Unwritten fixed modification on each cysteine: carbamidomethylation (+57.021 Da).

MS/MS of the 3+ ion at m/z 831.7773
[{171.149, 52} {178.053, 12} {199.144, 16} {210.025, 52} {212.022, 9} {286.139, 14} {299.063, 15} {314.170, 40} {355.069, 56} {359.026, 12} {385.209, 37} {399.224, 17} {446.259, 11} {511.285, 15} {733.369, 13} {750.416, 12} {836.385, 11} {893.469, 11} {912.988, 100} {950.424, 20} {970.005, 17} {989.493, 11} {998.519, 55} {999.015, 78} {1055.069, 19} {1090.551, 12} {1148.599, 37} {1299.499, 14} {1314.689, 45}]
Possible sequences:
* VVDALGNPIDGKGPIDAKATDAVEK - 0.90
Modifications: none; Chemical formula: C108H181N29O38; Theoretical neutral mass: 2492.3122 Da; Explained intensity: 66%; Protein's organism: Pseudomonas aeruginosa; Stretches of unproven order: P8-D10, G11-K12, G13-K18, A19-D21, A22-K25
Matched peaks: 171.149 -> a2 | 199.144 -> b2 | 286.139 -> int VDA | 314.170 -> b3 | 385.209 -> b4 | 399.224 -> int VDAL | 446.259 -> y4 | 511.285 -> int PIDGK | 733.369 -> y7 | 750.416 -> y15(2+) | 912.988 -> y18(2+) | 970.005 -> y19(2+) | 998.519 -> y20(2+) | 999.015 -> y20(2+) 13C | 1055.069 -> y21(2+) | 1314.689 -> y13

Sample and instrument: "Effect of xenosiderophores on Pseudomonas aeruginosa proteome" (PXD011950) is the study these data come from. In terms of species, the sample is from Pseudomonas aeruginosa PAO1. Experimental condition: strain: PAO1; material: cell lysate; medium: iron-starvation medium. Cleavage enzyme: trypsin. Instrument: Q Exactive.